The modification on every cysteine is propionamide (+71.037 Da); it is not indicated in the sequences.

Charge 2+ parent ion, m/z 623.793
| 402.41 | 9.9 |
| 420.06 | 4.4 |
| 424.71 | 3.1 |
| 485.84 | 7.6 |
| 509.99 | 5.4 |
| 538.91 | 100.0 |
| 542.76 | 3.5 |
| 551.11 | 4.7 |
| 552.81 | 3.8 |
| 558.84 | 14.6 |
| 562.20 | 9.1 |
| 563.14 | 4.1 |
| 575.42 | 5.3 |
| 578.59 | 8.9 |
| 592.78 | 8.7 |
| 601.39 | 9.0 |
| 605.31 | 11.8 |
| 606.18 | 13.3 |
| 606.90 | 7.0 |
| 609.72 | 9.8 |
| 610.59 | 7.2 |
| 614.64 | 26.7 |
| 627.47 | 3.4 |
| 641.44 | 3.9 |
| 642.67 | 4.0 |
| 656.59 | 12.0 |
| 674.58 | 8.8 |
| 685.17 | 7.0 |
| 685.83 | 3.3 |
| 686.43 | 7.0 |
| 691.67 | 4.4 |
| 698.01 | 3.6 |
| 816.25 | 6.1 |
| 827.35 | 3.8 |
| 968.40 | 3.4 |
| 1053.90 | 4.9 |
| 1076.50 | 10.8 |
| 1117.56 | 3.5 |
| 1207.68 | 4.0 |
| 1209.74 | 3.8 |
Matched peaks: 420.06 (y4), 685.17 (y7 +GAH), 816.25 (y8 +M), 1076.50 (y10 +PY), 538.91 (y10++), 562.20 (b5), 827.35 (b8 +GAH), 601.39 (b6-H2O), 614.64 (p-H2O++), 563.14 (b5 iso1)
Peptide call: GLPYMGAHGMGR
Posterior probability: 90%
Modifications: none | Molecular formula: C53H83N17O14S2 | Backbone bonds with an ion: 4 of 11 | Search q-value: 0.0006

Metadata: Sample organism: Desulfovibrio falkowii. The sample: strain: G11 (DSM 7057); material: cells; medium: heterotrophic (acetate/H2/CO2/sulphate); time: late exponential phase. Proteins were proteolysed with trypsin. Spectra were recorded on LTQ Orbitrap using CID fragmentation. Fragments were measured at unit resolution, so match them within 0.5 m/z.